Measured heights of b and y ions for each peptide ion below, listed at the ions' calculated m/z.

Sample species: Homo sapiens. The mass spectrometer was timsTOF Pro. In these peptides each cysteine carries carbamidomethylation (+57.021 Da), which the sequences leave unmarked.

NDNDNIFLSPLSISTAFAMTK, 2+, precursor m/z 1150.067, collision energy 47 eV
379.20 8 y3
450.24 52 y4
459.15 47 b4
573.19 53 b5
686.27 80 b6
833.34 73 b7
856.42 73 y8
946.43 82 b8
1033.46 39 b9
1056.54 95 y10
1169.62 37 y11
1266.68 8 y12
1330.63 21 b12
1353.71 11 y13
1613.86 100 y15

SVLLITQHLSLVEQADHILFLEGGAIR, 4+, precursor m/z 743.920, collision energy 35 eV
300.19 92 b3
413.28 58 b4
416.26 100 y4
473.28 57 y5
503.31 92 b9²⁺
546.82 75 b10²⁺
602.33 33 y6
670.87 85 y12²⁺
715.41 77 y7
834.94 84 y15²⁺
862.48 33 y8
975.56 55 y9
984.53 81 y18²⁺
1041.07 86 y19²⁺
1088.65 27 y10
1109.60 80 y20²⁺
1205.73 50 b11
1224.16 76 y22²⁺

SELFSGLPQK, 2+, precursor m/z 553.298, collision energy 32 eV
217.08 88 b2
330.17 66 b3
372.22 100 y3
621.29 87 b6
629.36 55 y6
734.37 23 b7
776.43 75 y7
889.51 74 y8

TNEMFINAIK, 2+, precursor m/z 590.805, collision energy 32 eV
345.14 90 b3
445.28 67 y4
558.36 100 y5
705.43 85 y6
836.47 79 y7
965.51 46 y8

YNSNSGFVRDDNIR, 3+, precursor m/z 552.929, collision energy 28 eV
278.11 100 b2
517.27 80 y4
690.34 78 y12²⁺
747.36 94 y13²⁺
887.47 52 y7